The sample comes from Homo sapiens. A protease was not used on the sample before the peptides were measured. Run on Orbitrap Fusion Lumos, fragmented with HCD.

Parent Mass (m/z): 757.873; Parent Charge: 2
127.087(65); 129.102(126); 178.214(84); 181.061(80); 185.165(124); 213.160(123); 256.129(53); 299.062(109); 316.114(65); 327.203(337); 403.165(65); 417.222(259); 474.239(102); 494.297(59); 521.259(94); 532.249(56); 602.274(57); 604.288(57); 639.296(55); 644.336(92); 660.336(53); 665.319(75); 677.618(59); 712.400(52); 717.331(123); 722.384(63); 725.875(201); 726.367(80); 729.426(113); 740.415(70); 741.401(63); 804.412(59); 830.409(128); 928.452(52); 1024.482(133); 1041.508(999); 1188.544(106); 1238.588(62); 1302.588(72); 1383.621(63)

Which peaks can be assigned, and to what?
y3 417.222 | y4 532.249 | y6 717.331 | y7 830.409 | y9 1041.508 | y9++ 521.259 | y10 1188.544 | y11 1302.588 | b2 213.160 | b3 327.203 | b4 474.239 | y9-NH3 1024.482 | y11-CH4SO 1238.588 | a2 185.165 | precursor-CH4SO++ 725.875

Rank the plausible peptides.
VLNM[Oxidation]PNLNADQRN - 99%

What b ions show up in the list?
b2, b3 and b4.

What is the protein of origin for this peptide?
Immunoglobulin G-binding protein A (spa, P38507, Staphylococcus aureus), residues 50 to 62.

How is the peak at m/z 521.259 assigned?
The ion y9++ accounts for m/z 521.259: the last 9 residues (PNLNADQRN), charge 2+.